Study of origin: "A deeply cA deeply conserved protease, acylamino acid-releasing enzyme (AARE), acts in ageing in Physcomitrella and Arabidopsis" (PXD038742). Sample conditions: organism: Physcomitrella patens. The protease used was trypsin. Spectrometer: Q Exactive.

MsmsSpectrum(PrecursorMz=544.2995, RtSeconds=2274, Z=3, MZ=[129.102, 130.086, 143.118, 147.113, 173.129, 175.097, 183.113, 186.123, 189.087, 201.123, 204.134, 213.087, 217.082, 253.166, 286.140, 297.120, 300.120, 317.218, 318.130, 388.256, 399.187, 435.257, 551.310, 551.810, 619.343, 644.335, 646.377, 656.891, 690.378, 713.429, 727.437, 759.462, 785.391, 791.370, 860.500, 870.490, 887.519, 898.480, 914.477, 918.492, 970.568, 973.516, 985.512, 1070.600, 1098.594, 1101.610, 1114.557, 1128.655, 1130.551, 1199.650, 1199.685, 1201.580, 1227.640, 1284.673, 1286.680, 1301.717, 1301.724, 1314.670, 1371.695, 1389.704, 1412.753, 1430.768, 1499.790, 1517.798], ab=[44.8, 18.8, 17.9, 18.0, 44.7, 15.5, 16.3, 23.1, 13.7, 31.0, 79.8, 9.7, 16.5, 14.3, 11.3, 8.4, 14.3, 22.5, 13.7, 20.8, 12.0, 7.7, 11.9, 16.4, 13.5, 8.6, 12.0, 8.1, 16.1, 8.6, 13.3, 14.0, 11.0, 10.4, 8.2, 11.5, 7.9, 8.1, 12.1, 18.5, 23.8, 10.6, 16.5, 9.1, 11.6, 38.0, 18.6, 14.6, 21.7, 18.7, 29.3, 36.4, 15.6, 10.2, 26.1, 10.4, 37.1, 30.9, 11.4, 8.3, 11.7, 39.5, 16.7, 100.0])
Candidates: {"ISETVMSRPLEAIGK": "99%"}
Chemical formula: C70H123N19O23S
Monoisotopic mass: 1629.8760 Da
Precursor error: +0.4 ppm
Bonds covered: 10 of 14
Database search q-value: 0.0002
From protein: Prolyl endopeptidase (LOC112289886, A0A2K1JRJ6)
Residues: 4-18
Peak assignments: y1-H2O = 129.102, y1-NH3 = 130.086, y1 = 147.113, a2 = 173.129, b2-H2O = 183.113, y2-H2O = 186.123, int SE-CO = 189.087, b2 = 201.123, y2 = 204.134, int SE = 217.082, int SET-H2O = 300.120, y3 = 317.218, int SET = 318.130, y4 = 388.256, y10²⁺ = 551.310, y7 = 727.437, y9 = 970.568, y10 = 1101.610, a12 = 1286.680, y12 = 1301.724, b12 = 1314.670, y13-H2O = 1412.753, y13 = 1430.768, y14-H2O = 1499.790, y14 = 1517.798